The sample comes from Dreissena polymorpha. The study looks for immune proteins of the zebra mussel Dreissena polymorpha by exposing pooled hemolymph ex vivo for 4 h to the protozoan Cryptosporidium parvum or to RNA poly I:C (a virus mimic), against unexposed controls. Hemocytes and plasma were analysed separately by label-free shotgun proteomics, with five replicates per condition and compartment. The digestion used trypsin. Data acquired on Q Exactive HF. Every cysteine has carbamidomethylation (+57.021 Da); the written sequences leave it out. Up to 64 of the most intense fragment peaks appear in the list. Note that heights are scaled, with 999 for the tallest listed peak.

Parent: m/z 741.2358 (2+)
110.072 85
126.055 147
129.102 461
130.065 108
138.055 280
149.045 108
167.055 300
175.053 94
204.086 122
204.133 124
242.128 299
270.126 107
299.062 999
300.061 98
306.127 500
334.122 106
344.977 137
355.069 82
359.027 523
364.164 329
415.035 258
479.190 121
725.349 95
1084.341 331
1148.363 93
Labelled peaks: 204.133 [y(2)] | 364.164 [y(3)] | 479.190 [y(4)] | 334.122 [b(2)] | 129.102 [y(1)-H2O] | 1084.341 [y(9)-CH4SO] | 306.127 [a(2)]
First choice: M[+15.9949]WSDCCM[+15.9949]DCGK
Chance of being right: 0.90
Mods: oxidation on M1 and oxidation on M7
Elemental formula: C55H84N16O22S5
Theoretical neutral mass: 1480.4550 Da
Explained intensity: 33%
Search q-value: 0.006
Measured neutral mass: 1480.457 Da